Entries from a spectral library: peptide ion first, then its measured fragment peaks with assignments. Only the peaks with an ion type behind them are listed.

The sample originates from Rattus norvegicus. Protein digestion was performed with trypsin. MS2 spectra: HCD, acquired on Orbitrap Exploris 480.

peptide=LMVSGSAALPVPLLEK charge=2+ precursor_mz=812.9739
129.1023 (rel. 11) y1-18
147.1129 (rel. 14) y1
217.1369 (rel. 41) a2
245.1318 (rel. 62) b2
344.2010 (rel. 13) b3
599.3765 (rel. 71) y5
717.3611 (rel. 12) b8
795.4985 (rel. 100) y7
830.4575 (rel. 7) b9
908.5736 (rel. 36) y8
979.6226 (rel. 33) y9
1050.6633 (rel. 20) y10
1137.7023 (rel. 14) y11
1194.7139 (rel. 24) y12
1281.7430 (rel. 45) y13
1380.8071 (rel. 13) y14
Posterior probability: 99%

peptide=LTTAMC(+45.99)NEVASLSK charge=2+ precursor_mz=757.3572
129.1024 (rel. 27) y1-18
130.0864 (rel. 10) y1-17
145.0972 (rel. 16) int. TA-28
147.1128 (rel. 21) y1
159.0764 (rel. 11) int. AS
173.0917 (rel. 22) int. TA
187.1439 (rel. 44) a2
197.1279 (rel. 23) b2-18
215.1391 (rel. 35) b2
234.1442 (rel. 21) y2
298.1761 (rel. 43) b3-18
369.2133 (rel. 20) b4-18
387.2243 (rel. 9) b4
434.2611 (rel. 23) y4
505.2975 (rel. 30) y5
604.3671 (rel. 19) y6
641.2868 (rel. 16) y12-18^2
733.4088 (rel. 13) y7
847.4540 (rel. 30) y8
996.4500 (rel. 100) y9
1127.4889 (rel. 90) y10
1198.5262 (rel. 49) y11
1299.5792 (rel. 57) y12
Posterior probability: 99%